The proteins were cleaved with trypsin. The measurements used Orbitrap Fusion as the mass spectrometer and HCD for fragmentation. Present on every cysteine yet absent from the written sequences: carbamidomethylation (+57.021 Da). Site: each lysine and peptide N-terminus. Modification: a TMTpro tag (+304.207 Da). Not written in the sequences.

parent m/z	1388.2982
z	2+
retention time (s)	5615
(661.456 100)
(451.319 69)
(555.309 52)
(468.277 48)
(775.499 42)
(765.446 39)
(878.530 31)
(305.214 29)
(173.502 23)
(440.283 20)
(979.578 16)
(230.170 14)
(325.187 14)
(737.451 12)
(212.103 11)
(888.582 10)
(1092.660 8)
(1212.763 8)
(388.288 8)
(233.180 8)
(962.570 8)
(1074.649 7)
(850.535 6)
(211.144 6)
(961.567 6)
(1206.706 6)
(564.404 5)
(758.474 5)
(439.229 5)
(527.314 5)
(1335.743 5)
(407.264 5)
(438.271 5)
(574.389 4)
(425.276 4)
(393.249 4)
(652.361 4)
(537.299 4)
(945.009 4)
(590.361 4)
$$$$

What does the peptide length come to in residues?
19 residues.

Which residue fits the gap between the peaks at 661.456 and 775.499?
The residue mass of asparagine (N) is 114.043, which matches the gap of 114.043.

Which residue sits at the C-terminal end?
K = lysine.

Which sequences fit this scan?
YSPLITINENNPNLINPIK
How sure: 99%

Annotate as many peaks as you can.
661.46 = y3+, 451.32 = y1+, 555.31 = b2+, 468.28 = b1+, 775.50 = y4+, 765.45 = b4+, 878.53 = b5+, 305.21 = tag ion, 440.28 = a1+, 979.58 = b6+, 325.19 = int(PNL), 737.45 = a4+, 212.10 = int(NP), 888.58 = y5+, 1092.66 = b7+, 1212.76 = y8+, 1074.65 = b7-H2O+, 850.54 = a5+, 211.14 = int(PL), 961.57 = b6-H2O+, 1206.71 = b8+, 564.40 = y2+, 758.47 = y4-NH3+, 439.23 = int(NPNL), 527.31 = a2+, 1335.74 = b9+, 438.27 = int(PNLI), 425.28 = int(PLIT), 652.36 = b3+, 537.30 = b2-H2O+

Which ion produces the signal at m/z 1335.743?
The signal at m/z 1335.743 is annotated b9+: the first 9 residues (YSPLITINE), charge 1+.

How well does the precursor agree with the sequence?
-0.3 ppm, based on a calculated m/z of 1388.2987.